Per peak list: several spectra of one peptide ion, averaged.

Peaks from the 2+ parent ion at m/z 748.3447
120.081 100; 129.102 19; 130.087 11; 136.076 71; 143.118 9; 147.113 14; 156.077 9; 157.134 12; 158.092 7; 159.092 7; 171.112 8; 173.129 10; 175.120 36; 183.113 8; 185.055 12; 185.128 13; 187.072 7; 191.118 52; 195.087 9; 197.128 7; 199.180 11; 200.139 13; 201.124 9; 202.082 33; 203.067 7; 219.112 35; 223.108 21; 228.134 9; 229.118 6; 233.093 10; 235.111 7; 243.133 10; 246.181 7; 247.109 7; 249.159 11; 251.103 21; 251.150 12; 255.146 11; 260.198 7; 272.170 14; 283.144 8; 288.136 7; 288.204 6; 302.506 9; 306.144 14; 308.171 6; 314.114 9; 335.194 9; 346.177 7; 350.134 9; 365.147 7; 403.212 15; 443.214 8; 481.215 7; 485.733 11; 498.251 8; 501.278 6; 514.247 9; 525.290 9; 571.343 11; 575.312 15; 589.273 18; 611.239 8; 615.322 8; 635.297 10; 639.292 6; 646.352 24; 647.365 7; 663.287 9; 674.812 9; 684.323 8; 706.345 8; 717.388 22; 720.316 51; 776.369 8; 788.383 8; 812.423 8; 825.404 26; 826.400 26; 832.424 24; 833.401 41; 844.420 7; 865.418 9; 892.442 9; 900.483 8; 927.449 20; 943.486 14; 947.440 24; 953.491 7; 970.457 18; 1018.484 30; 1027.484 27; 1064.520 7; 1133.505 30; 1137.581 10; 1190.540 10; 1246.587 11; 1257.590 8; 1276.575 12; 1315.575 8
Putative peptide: FASYGHLMGEMPR (99%)
Chemical formula: C66H98N18O18S2; Monoisotopic mass: 1494.6748 Da; Share of listed intensity explained: 41%; Backbone bonds with an ion: 11 of 12; Protein match: Selenide, water dikinase (selD, P16456)
Peak labels: 120.081 (imm F) | 136.076 (imm Y) | 158.092 (y1-NH3) | 175.120 (y1) | 191.118 (a2) | 219.112 (b2) | 255.146 (y2-NH3) | 272.170 (y2) | 288.136 (b3-H2O) | 306.144 (b3) | 308.171 (int GHL) | 403.212 (y3) | 485.733 (y8 2+) | 514.247 (y9 2+) | 589.273 (y5) | 635.297 (a6) | 639.292 (y11 2+) | 663.287 (b6) | 674.812 (y12 2+) | 720.316 (y6) | 776.369 (b7) | 833.401 (y7) | 970.457 (y8) | 1027.484 (y9) | 1190.540 (y10)

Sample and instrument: Organism of origin: Escherichia coli. Precursor fragmentation: HCD.